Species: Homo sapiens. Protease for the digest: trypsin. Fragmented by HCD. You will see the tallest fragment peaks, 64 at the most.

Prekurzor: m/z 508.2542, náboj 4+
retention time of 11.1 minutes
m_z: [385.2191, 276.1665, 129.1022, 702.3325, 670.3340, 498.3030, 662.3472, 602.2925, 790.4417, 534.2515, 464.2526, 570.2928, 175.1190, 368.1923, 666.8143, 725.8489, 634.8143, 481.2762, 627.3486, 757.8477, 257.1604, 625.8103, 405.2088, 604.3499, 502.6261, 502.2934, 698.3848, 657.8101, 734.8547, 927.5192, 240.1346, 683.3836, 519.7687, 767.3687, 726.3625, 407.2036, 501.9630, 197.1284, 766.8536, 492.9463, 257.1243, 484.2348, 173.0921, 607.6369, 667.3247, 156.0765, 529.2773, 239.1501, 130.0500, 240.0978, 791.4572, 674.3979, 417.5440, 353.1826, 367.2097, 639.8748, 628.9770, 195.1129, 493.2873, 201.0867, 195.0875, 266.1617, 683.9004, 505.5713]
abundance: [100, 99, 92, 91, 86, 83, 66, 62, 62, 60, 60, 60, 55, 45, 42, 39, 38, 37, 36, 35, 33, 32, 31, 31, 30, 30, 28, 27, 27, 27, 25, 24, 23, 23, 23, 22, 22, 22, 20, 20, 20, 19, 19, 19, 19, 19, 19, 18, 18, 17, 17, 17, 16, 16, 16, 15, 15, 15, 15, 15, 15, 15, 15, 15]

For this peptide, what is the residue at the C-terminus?
Arginine (R).

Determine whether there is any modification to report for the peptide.
Yes; oxidation on M8.

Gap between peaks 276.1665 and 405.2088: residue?
A difference of 129.0423 is observed; it matches glutamate (E), residue mass 129.0426.

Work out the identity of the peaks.
y1 +R: 175.1190
y2 +T: 276.1665
y3 +E: 405.2088
y4 +E: 534.2515
y5 +K: 662.3472
y6 +K: 790.4417
y7 2+ +H: 464.2526
y9 2+ +M(ox)E: 602.2925
y10 2+ +E: 666.8143
y11 2+ +A: 702.3325
y12 2+ +E: 766.8536
b2 +KQ: 257.1604
b3 +Q: 385.2191
b4 +L: 498.3030
b5 +E: 627.3486
b6 +A: 698.3848
y8-H2O 2+: 519.7687
y9-CH4SO 2+: 570.2928
y10-CH4SO 2+: 634.8143
y10-H2O 2+: 657.8101
y11-CH4SO 2+: 670.3340
y12-CH4SO 2+: 734.8547
y12-H2O 2+: 757.8477
b2-H2O: 239.1501
b2-NH3: 240.1346
b3-H2O: 367.2097
b3-NH3: 368.1923
b4-NH3: 481.2762
EA-CO internal: 173.0921
EA internal: 201.0867
QQ internal: 257.1243
HK internal: 266.1617

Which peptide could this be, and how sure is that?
{"KQQLEAEM(ox)EHKKEETR": 0.99}